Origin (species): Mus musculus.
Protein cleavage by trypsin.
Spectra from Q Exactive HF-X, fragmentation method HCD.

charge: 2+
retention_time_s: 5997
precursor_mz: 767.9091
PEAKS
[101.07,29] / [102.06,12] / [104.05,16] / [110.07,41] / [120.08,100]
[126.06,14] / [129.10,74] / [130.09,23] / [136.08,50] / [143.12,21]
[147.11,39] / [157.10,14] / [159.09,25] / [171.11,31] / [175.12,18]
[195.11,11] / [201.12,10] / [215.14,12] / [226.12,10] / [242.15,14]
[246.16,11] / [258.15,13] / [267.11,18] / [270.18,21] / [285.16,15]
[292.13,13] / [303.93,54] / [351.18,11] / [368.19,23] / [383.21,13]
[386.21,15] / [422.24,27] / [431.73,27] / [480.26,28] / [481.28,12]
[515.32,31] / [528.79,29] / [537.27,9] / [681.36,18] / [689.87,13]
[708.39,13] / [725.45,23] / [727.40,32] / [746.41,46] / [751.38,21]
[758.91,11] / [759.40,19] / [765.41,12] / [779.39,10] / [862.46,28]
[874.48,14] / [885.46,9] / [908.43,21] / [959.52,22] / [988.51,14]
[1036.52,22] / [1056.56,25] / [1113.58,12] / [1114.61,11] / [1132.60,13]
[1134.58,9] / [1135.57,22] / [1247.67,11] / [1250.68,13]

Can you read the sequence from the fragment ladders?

The neutral mass is 1533.804 Da for the 2+ precursor at m/z 767.9091.

Reading the y ions from the C-terminus, with water plus a proton (19.018) as the start:
y1 147.11: +128.09 = K
y3 422.24: +275.13 = a gap that may be F + Q, or K + M(+15.99) (this step gives no order)
y4 537.27: +115.03 = D
y6 779.39: +242.12 = a gap that may be E + L/I, or K + N, or N + Q (this step gives no order)
y7 908.43: +129.04 = E
y8 1036.52: +128.09 = K
The gap from the last y ion to the whole peptide (MH+) is 498.29, which corresponds to residues not identified by this step

Reading the b ions from the N-terminus, with a proton (1.007) as the start:
b 157.10: +156.09 = a gap that may be R, or G + V (this step gives no order)
b 285.16: +128.06 = Q
b 386.21: +101.05 = T
b 885.46: +499.25 = residues not identified by this step
b 1113.58: +228.12 = a gap that may be D + L/I, or E + V (this step gives no order)
Last b ion to MH+ minus water: 403.22 = residues not identified by this step

From b 386.21, y 1036.52 and the neutral mass: 113.09 = L/I
From b 885.46, y 779.39 and the neutral mass: 129.03 = E
From b 885.46, y 537.27 and the neutral mass: 113.09 = L/I

Reading, N- to C-terminus: [gap 156.09]QTLKEELD[gap 275.13]K (unresolved stretches are given as masses). Mass does not tell L from I, so L stands for either.

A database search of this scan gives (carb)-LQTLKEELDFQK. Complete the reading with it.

(carb)-L accounts for the 156.09 gap (calc. 156.090).
FQ accounts for the 275.13 gap (calc. 275.127).
Its calculated mass is 1533.804 Da, and the precursor gives 1533.804.

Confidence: fairly confident
Assigned peaks: 147.11 y1, 422.24 y3, 537.27 y4, 779.39 y6, 908.43 y7, 1036.52 y8, 1250.68 y10, 689.87 y11++, 157.10 b1, 285.16 b2, 386.21 b3, 885.46 b7, 1113.58 b9, 130.09 y1-NH3, 258.15 y2-NH3, 1132.60 y9-NH3, 681.36 y11-NH3++, 368.19 b3-H2O, 481.28 b4-H2O, 129.10 a1, 758.91 precursor-H2O++, 759.40 precursor-NH3++, 101.07 immonium Q, 102.06 immonium E, 120.08 immonium F